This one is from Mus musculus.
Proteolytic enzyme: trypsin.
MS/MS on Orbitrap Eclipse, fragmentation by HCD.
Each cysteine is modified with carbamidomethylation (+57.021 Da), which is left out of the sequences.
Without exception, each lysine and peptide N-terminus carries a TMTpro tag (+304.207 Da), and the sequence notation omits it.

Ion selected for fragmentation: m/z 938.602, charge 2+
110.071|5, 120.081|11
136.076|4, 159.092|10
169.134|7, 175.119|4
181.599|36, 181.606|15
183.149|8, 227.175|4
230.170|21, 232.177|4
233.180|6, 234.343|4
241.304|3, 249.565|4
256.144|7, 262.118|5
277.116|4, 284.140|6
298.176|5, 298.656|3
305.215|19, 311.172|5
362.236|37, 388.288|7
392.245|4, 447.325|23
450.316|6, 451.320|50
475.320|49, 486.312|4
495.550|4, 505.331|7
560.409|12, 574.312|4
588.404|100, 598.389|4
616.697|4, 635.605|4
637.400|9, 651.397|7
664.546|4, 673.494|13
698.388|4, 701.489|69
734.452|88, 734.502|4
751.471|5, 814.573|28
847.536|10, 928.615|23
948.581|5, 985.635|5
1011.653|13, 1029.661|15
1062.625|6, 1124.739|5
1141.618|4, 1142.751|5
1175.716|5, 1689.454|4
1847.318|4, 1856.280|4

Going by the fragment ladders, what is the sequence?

Precursor: m/z 938.602; charge: 2+; neutral mass: 1875.189 Da.

y ladder, read from the C-terminal end, beginning with water plus a proton (19.018):
y1 451.320: +432.302 = K(+304.21)
y2 637.400: +186.080 = W
y3 734.452: +97.052 = P
y4 847.536: +113.084 = L/I
y5 948.581: +101.045 = T
y6 1062.625: +114.044 = N
y7 1175.716: +113.091 = L/I
From the final y ion to the full peptide (MH+): 700.48 = a gap (residues unknown)

For the b series, read from the N-terminus and start from a proton (1.007):
b1 362.236: +361.229 = G with the terminal +304.21
b2 475.320: +113.084 = L/I
b3 588.404: +113.084 = L/I
b4 701.489: +113.085 = L/I
b5 814.573: +113.084 = L/I
b6 928.615: +114.042 = N
b7 1029.661: +101.046 = T
b8 1142.751: +113.090 = L/I
Last b -> MH+ - H2O (whole peptide): 715.44 = a gap (residues unknown)

The peptide assignment is GLLIINTLPWK, for which the calculated mass is 1875.184 Da. Telling L from I takes more than these masses.

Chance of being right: 99%
Annotated peaks: {"451.32": "y1", "637.40": "y2", "734.45": "y3", "847.54": "y4", "948.58": "y5", "1062.63": "y6", "1175.72": "y7", "362.24": "b1", "475.32": "b2", "588.40": "b3", "701.49": "b4", "814.57": "b5", "928.62": "b6", "1029.66": "b7", "1142.75": "b8", "1011.65": "b7-H2O", "1124.74": "b8-H2O", "447.33": "a2", "560.41": "a3", "673.49": "a4", "227.18": "int(LL)", "256.14": "int(PW-CO)", "284.14": "int(PW)", "159.09": "Imm-W", "305.22": "cleaved tag"}